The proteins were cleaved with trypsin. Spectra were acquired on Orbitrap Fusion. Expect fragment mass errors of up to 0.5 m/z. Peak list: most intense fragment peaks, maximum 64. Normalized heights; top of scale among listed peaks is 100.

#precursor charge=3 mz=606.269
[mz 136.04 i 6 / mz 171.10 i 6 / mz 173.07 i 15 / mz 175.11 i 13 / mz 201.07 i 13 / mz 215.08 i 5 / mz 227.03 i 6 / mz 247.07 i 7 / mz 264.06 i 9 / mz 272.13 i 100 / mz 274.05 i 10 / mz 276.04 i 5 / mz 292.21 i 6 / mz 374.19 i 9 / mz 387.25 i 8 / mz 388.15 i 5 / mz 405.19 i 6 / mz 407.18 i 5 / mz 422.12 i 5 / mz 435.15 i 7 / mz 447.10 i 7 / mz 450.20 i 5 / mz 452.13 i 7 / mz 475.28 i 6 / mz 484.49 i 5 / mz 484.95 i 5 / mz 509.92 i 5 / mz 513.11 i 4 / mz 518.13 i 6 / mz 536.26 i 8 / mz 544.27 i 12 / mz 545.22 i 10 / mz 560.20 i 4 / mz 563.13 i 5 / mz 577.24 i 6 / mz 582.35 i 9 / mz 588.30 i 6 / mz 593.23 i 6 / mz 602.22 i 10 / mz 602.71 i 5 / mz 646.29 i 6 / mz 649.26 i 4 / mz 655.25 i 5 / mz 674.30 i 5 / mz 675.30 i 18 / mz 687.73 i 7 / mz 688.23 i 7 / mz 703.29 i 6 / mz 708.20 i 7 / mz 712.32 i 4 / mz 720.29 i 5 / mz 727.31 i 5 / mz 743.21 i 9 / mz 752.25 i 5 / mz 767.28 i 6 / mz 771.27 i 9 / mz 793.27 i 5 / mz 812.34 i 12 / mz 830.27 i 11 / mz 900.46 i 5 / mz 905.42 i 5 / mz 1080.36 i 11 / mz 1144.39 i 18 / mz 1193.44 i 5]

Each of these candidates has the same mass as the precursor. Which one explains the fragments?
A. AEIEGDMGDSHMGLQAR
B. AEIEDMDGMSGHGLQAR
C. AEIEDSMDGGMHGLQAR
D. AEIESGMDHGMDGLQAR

AEIEGDMGDSHMGLQAR, listed as A.

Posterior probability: 0.99
Marked peaks: y6 675.30 | a2 173.07 | y1 175.11 | b2 201.07 | y7 812.34 | y5 544.27 | y11++ 602.22 | y14-H2O++ 743.21 | y3 374.19 | y10++ 536.26 | y13++ 687.73 | y8++ 450.20 | y14++ 752.25